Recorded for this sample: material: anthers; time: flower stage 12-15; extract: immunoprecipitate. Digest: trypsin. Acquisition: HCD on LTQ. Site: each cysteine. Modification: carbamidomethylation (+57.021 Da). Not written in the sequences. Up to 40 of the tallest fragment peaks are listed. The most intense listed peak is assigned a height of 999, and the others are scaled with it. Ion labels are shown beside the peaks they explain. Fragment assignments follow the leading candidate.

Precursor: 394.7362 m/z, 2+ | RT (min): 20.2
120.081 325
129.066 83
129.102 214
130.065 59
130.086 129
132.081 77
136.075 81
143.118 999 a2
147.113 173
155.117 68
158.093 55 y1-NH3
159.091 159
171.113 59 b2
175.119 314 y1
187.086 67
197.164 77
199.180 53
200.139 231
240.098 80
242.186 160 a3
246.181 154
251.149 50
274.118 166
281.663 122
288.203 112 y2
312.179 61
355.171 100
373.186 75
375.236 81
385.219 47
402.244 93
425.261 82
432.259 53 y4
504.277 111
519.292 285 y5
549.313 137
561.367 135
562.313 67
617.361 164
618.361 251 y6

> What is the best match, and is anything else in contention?
GLVSSGIR [98%]